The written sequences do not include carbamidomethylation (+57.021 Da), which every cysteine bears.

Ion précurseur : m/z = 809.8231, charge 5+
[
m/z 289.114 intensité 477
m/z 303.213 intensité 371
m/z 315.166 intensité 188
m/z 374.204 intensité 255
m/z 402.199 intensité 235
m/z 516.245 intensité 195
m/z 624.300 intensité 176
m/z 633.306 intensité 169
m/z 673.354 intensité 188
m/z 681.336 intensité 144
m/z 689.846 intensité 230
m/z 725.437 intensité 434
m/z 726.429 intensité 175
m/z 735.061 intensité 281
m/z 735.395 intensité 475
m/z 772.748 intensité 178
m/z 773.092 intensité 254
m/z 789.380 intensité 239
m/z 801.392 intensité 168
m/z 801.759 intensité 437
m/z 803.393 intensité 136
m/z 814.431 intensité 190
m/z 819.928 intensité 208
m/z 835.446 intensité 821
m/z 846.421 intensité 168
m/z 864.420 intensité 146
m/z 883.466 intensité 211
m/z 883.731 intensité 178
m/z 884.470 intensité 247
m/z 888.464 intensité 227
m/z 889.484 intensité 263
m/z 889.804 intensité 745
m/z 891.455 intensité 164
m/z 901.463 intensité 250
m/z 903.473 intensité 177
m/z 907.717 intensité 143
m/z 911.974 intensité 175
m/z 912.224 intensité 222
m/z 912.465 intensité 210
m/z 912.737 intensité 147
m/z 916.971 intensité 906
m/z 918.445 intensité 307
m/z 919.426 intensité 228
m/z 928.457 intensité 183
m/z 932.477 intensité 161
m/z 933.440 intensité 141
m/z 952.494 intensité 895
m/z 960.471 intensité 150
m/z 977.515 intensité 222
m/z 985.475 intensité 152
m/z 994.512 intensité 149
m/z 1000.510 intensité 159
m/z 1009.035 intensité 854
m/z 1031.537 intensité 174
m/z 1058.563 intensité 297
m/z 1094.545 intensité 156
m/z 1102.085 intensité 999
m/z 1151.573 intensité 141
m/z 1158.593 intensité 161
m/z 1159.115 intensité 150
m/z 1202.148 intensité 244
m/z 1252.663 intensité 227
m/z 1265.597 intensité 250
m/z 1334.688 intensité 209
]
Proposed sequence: SSNINGKLSYSNLYTSISVLAGHYASYGPKFPVPEKR
ID confidence: firm, 99%
Formula: C184H282N48O55
Theoretical neutral mass: 4044.0745 Da
Mass error: +1.1 ppm
Backbone bonds with an ion: 21 of 36
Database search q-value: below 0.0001
From protein: Photosystem II 11 kDa protein (PSB, D8LJ72)
Location: 151-187
Protein's organism: Ectocarpus siliculosus
Order taken from the database: S1-N3, G6-L8, Y24-F31, P32-E35, K36-R37
Peak identities:
* 289.114 = b3
* 303.213 = y2
* 315.166 = internal-SNI
* 374.204 = a4
* 402.199 = b4
* 516.245 = b5
* 624.300 = b12-H2O++
* 633.306 = b12++
* 681.336 = b13-NH3++
* 689.846 = b13++
* 725.437 = y6
* 735.061 = y20+++
* 735.395 = y20+++ iso1
* 772.748 = y21+++
* 801.759 = y22+++
* 814.431 = b8
* 819.928 = y14++
* 835.446 = y23+++
* 883.466 = b9-H2O
* 888.464 = y15++
* 889.804 = y24+++
* 901.463 = b9
* 916.971 = y16++
* 952.494 = y17++
* 994.512 = y27+++
* 1000.510 = y18-NH3++
* 1009.035 = y18++
* 1058.563 = y19++
* 1102.085 = y20++
* 1151.573 = b11
* 1202.148 = y22++
* 1252.663 = y23++
* 1265.597 = b12

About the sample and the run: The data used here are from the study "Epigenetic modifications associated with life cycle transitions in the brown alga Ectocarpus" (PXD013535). Sample from Ectocarpus siliculosus. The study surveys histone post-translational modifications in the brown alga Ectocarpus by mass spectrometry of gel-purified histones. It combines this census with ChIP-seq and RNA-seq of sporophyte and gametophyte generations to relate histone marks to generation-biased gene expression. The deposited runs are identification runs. The sample was digested using trypsin. Instrument: Q Exactive HF-X, HCD.